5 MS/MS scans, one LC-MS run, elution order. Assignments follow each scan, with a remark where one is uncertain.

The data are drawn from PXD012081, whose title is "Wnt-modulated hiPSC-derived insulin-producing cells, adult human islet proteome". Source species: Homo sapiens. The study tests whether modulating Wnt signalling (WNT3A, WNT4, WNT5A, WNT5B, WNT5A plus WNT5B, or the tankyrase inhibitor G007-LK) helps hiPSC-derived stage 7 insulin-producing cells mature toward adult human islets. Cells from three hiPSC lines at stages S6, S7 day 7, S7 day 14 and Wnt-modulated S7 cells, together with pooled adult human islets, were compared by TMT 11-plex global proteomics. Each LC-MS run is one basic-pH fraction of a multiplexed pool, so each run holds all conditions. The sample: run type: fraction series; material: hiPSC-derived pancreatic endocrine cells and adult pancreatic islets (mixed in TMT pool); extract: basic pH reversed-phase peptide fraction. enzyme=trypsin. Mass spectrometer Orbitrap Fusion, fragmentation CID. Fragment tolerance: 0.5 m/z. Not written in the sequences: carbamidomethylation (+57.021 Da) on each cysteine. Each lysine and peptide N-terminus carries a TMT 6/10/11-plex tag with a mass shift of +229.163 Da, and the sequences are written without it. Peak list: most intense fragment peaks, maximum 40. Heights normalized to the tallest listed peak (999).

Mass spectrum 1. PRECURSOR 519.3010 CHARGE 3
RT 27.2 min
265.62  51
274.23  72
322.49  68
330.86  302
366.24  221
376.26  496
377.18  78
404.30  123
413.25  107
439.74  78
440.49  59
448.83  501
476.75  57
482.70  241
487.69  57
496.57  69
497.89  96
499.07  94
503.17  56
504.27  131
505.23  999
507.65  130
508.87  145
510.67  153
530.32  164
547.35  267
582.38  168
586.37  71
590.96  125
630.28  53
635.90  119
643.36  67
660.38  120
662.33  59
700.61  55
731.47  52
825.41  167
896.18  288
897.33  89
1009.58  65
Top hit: NFGLYVQEK (prob. 0.30)
Peak identities: {"b(4)²⁺": 330.86, "y(1)": 376.26, "y(1) M+1": 377.18, "y(2)": 505.23, "b(3)-H2O": 530.32, "b(8)²⁺": 590.96, "b(4)-H2O": 643.36}

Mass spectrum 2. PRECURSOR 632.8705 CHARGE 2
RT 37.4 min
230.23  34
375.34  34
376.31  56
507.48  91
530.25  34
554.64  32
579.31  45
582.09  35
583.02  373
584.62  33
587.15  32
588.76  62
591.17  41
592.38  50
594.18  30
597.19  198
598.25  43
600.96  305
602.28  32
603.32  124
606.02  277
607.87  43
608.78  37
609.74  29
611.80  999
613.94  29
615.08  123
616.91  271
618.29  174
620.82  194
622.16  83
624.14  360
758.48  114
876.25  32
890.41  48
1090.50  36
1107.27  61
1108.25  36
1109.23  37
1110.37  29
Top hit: TQALDMK (prob. 0.45)
Peak identities: {"y(1)": 376.31, "y(2)": 507.48, "b(3)": 530.25, "y(3)": 622.16, "p-H2O²⁺": 624.14, "b(5)": 758.48}

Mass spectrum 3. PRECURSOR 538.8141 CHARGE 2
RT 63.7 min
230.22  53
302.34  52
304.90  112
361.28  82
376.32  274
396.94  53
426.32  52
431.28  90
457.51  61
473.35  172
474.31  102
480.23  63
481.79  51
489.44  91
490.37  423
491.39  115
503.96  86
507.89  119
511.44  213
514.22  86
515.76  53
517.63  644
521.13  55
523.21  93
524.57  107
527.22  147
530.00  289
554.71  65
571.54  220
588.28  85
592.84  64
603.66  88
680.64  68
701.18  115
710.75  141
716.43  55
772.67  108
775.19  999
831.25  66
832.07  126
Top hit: no reliable match

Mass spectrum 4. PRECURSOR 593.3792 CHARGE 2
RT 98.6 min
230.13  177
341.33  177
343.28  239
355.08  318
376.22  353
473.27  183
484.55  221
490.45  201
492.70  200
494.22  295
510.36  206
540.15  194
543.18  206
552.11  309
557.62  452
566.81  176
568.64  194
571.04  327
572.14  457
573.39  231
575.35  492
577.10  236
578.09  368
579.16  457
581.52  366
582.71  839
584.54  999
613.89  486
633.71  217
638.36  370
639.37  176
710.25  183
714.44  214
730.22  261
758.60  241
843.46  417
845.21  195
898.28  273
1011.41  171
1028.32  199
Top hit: LLSGNLALR (prob. 0.80)
Peak identities: {"y(3)-H2O": 341.33, "b(1)": 343.28, "b(3)": 543.18, "p-H2O²⁺": 584.54, "b(5)": 714.44, "y(7)": 730.22, "y(8)": 843.46, "b(7)": 898.28, "b(8)": 1011.41}

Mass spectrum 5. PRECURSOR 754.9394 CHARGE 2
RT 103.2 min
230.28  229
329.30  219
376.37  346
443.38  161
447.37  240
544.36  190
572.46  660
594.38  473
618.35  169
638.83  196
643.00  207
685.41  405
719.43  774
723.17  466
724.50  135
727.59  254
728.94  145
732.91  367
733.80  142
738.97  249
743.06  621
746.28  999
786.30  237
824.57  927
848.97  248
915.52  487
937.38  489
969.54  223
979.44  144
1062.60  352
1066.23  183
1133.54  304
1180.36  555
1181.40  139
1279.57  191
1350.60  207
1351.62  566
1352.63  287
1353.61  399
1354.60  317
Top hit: VNEAFETLK (prob. 0.70)
Peak identities: {"b(1)": 329.30, "y(1)": 376.37, "b(2)": 443.38, "a(3)": 544.36, "b(3)": 572.46, "y(4)": 719.43, "p-H2O²⁺": 746.28, "y(6)": 937.38, "b(8)": 1133.54, "y(8)": 1180.36, "y(8) M+1": 1181.40}